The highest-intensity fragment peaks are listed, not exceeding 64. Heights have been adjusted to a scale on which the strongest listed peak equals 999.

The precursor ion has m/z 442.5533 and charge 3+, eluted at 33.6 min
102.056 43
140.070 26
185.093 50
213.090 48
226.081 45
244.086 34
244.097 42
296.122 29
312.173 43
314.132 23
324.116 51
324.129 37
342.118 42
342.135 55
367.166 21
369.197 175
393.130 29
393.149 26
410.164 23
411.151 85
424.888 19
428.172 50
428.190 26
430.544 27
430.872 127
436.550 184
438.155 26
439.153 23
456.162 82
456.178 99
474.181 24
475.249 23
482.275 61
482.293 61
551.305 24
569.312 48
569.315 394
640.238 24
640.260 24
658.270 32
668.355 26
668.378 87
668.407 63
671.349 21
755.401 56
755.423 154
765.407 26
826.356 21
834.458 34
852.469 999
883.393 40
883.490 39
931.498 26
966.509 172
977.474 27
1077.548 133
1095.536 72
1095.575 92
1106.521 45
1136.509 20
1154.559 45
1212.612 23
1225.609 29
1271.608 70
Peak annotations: 312.17 [y2 +HR]; 369.20 [y3 +G]; 482.28 [y4 +L]; 569.32 [y5 +S]; 668.38 [y6 +V]; 755.42 [y7 +S]; 852.47 [y8 +P]; 966.51 [y9 +N]; 1095.54 [y10 +E]; 474.18 [b4]; 658.27 [b6 +PS]; 551.31 [y5-H2O]; 834.46 [y8-H2O]; 475.25 [y9-NH3++]; 1077.55 [y10-H2O]; 213.09 [b2-H2O]; 342.14 [b3-H2O]; 456.18 [b4-H2O]; 640.26 [b6-H2O]; 826.36 [b8-H2O]; 102.06 [a1]; 436.55 [precursor-H2O+++]; 185.09 [int(PS)]
Peptide: ETENPSVSLGHR [0.99]
Modified residues: none | Chemical formula: C54H88N18O21 | Precursor mass error: +0.7 ppm | Backbone bonds with an ion: 9 of 11 | Organism: Fasciola hepatica | Observed mass: 1324.638 Da | Order not shown by the fragments: E1-T2, H11-R12

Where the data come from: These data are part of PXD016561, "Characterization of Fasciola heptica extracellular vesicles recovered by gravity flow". Source species: Fasciola hepatica. Extracellular vesicles from 5 h adult worm excretory-secretory culture, concentrated by gravity flow dialysis (1000 kDa) and 0.2 µm filtered; in-solution trypsin digestion, C18 stage tip, nanoLC-ESI-MS/MS on Orbitrap Fusion, Mascot/Scaffold search. Digestion of the proteins employed trypsin.